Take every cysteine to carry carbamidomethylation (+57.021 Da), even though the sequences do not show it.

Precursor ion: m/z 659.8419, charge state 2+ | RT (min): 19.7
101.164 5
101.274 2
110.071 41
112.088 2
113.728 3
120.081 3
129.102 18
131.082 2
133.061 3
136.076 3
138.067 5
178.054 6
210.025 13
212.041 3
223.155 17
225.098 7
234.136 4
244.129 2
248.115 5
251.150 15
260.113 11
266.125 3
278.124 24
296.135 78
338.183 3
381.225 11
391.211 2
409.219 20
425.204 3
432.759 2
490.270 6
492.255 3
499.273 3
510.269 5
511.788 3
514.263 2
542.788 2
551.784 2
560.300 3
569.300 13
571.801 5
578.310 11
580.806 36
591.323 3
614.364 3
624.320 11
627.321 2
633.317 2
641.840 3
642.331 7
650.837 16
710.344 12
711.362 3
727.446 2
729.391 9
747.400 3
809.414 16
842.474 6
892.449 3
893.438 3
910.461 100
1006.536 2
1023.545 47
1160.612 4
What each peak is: y3 (425.204), y5 (710.344), y6 (809.414), y7 (910.461), y8 (1023.545), y9 (1160.612), y9++ (580.806), y10++ (624.320), b3 (296.135), b4 (409.219), b5 (510.269), b9++ (511.788), b10++ (569.300), y7-H2O (892.449), y7-NH3 (893.438), y9-H2O++ (571.801), b3-H2O (278.124), b4-H2O (391.211), b5-H2O (492.255), b6-H2O (591.323), b10-H2O++ (560.300), a2 (131.082), a4 (381.225), p-H2O++ (650.837), int. HI-CO (223.155), int. SH (225.098), int. KD (244.129), int. HI (251.150), int. SHI (338.183), imm(H) (110.071), imm(R-NH3) (112.088), imm(Y) (136.076)
Proposed sequence: ASHITVERKDY (very high, 99%)
PTMs: none; Mass error: +1.2 ppm; Matched intensity: 77%; Source protein: Neurofilament medium polypeptide (NEFM, P07197); Residues whose order the peaks leave open: E7-R8

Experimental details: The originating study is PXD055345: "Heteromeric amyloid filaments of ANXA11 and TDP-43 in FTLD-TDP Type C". The sample originates from Homo sapiens. Conditions of this sample: material: prefrontal cortex, sarkosyl-insoluble filament extract; clinical group: FTLD-TDP type C; extract: sarkosyl-insoluble, chymotrypsin digest; fraction: 1. Proteolysis was carried out with chymotrypsin. MS/MS on Q Exactive Plus, fragmentation by HCD.